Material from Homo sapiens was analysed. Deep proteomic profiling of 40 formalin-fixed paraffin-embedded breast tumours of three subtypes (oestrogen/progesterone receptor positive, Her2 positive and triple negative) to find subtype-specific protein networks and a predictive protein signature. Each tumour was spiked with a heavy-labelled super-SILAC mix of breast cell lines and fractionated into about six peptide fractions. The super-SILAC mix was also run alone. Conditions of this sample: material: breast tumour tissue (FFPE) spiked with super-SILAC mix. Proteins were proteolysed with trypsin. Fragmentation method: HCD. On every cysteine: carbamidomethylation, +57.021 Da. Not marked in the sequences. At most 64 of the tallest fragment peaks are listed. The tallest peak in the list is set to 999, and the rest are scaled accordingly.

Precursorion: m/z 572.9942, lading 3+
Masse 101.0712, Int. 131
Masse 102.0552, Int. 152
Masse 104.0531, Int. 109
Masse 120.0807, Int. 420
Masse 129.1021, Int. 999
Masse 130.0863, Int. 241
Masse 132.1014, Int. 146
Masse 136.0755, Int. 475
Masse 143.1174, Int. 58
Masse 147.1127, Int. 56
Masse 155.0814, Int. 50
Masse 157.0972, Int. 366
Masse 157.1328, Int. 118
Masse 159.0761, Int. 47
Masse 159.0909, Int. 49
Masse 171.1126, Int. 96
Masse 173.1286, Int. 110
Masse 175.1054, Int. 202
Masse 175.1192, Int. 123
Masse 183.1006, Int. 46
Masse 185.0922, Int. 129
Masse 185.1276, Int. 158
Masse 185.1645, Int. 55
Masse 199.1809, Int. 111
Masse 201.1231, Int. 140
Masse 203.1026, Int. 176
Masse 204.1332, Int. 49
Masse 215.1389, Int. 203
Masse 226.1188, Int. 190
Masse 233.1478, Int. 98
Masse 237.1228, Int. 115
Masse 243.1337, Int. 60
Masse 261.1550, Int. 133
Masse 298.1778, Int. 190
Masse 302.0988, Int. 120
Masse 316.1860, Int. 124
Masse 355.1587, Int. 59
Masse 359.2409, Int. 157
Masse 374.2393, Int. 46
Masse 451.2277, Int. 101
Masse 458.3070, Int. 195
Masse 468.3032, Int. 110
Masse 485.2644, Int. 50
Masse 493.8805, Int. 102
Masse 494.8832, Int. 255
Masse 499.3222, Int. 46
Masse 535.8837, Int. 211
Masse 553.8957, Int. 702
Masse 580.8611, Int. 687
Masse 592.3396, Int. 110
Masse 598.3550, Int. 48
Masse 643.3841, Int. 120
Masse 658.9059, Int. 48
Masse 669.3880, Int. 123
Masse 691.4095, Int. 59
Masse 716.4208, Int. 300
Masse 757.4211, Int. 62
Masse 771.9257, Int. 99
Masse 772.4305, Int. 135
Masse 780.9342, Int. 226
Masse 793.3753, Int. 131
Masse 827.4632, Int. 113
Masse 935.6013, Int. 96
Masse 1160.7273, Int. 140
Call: (+43.01)-IEDGVPQHLVLVLGGK, 0.99
Monoisotopic mass: 1715.9570 Da
Error: +2.2 ppm
Observed mass: 1715.961 Da
Residues the ladder does not order: G4-V5, P6-Q7, H8-V12
Explained peaks:
Masse 101.0712, Int. 131 (Imm-Q)
Masse 102.0552, Int. 152 (Imm-E)
Masse 104.0531, Int. 109 (?)
Masse 120.0807, Int. 420 (?)
Masse 129.1021, Int. 999 (a1)
Masse 130.0863, Int. 241 (y1-17)
Masse 132.1014, Int. 146 (?)
Masse 136.0755, Int. 475 (?)
Masse 143.1174, Int. 58 (?)
Masse 147.1127, Int. 56 (y1)
Masse 155.0814, Int. 50 (?)
Masse 157.0972, Int. 366 (b1)
Masse 157.1328, Int. 118 (?)
Masse 159.0761, Int. 47 (?)
Masse 159.0909, Int. 49 (?)
Masse 171.1126, Int. 96 (?)
Masse 173.1286, Int. 110 (?)
Masse 175.1054, Int. 202 (?)
Masse 175.1192, Int. 123 (?)
Masse 183.1006, Int. 46 (?)
Masse 185.0922, Int. 129 (?)
Masse 185.1276, Int. 158 (?)
Masse 185.1645, Int. 55 (?)
Masse 199.1809, Int. 111 (?)
Masse 201.1231, Int. 140 (?)
Masse 203.1026, Int. 176 (?)
Masse 204.1332, Int. 49 (y2)
Masse 215.1389, Int. 203 (?)
Masse 226.1188, Int. 190 (?)
Masse 233.1478, Int. 98 (?)
Masse 237.1228, Int. 115 (?)
Masse 243.1337, Int. 60 (?)
Masse 261.1550, Int. 133 (y3)
Masse 298.1778, Int. 190 (?)
Masse 302.0988, Int. 120 (internal EDG)
Masse 316.1860, Int. 124 (?)
Masse 355.1587, Int. 59 (?)
Masse 359.2409, Int. 157 (?)
Masse 374.2393, Int. 46 (y4)
Masse 451.2277, Int. 101 (?)
Masse 458.3070, Int. 195 (?)
Masse 468.3032, Int. 110 (y9(2+))
Masse 485.2644, Int. 50 (?)
Masse 493.8805, Int. 102 (?)
Masse 494.8832, Int. 255 (?)
Masse 499.3222, Int. 46 (?)
Masse 535.8837, Int. 211 (?)
Masse 553.8957, Int. 702 (?)
Masse 580.8611, Int. 687 (y11(2+))
Masse 592.3396, Int. 110 (?)
Masse 598.3550, Int. 48 (?)
Masse 643.3841, Int. 120 (?)
Masse 658.9059, Int. 48 (y13(2+))
Masse 669.3880, Int. 123 (?)
Masse 691.4095, Int. 59 (?)
Masse 716.4208, Int. 300 (y14(2+))
Masse 757.4211, Int. 62 (b14(2+))
Masse 771.9257, Int. 99 (?)
Masse 772.4305, Int. 135 (y15-17(2+))
Masse 780.9342, Int. 226 (y15(2+))
Masse 793.3753, Int. 131 (?)
Masse 827.4632, Int. 113 (?)
Masse 935.6013, Int. 96 (y9)
Masse 1160.7273, Int. 140 (?)